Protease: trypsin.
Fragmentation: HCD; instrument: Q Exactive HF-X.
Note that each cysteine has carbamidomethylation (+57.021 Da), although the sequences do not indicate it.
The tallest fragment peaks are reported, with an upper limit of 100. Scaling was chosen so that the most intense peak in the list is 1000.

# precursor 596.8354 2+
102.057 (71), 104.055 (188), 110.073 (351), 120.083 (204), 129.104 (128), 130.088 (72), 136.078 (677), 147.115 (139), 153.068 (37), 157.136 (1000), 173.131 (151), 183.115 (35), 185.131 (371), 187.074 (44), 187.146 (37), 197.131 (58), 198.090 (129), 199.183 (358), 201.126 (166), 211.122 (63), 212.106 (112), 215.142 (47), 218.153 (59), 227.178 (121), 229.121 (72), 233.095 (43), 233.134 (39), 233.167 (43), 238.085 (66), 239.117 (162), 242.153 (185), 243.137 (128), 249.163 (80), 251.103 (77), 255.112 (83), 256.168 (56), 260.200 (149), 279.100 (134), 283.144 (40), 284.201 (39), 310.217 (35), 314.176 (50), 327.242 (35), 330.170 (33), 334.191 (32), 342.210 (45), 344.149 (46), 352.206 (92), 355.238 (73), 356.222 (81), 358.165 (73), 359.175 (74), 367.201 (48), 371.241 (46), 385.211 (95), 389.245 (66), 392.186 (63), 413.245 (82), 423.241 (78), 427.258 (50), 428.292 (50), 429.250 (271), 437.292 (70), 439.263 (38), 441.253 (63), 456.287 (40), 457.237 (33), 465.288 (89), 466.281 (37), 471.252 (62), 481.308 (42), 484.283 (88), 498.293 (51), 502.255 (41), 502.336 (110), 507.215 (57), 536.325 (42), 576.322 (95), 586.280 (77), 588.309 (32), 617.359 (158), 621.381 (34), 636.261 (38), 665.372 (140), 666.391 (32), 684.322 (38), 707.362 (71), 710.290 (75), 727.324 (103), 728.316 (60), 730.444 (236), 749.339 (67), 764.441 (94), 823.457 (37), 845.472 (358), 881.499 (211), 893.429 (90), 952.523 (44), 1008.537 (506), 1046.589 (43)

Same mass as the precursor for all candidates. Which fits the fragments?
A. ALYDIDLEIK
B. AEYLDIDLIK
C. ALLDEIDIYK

The answer is A, ALYDIDLEIK. Matched b and y ions: 9 for A, 2 for B and 4 for C.

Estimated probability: 0.99
Fragment ions: 102.057 [imm E], 129.104 [y1-H2O], 130.088 [y1-NH3], 136.078 [imm Y], 147.115 [y1], 157.136 [a2], 185.131 [b2], 260.200 [y2], 342.210 [internal-IDL], 344.149 [internal-DID], 356.222 [internal-LEI], 358.165 [internal-DLE], 389.245 [y3], 392.186 [internal-LYD], 423.241 [y7^2], 457.237 [internal-DIDL], 471.252 [internal-IDLE], 507.215 [internal-YDID], 617.359 [y5], 730.444 [y6], 845.472 [y7], 1008.537 [y8]
Probable co-eluting peptide: TIHAIEVMGEMFPNAK, charge 3, m/z 596.64; its peaks: 215.142 [b2], 218.153 [y2], 429.250 [y4], 536.325 [b5], 576.322 [y5], 665.372 [b6], 707.362 [y6], 764.441 [b7], 893.429 [y8]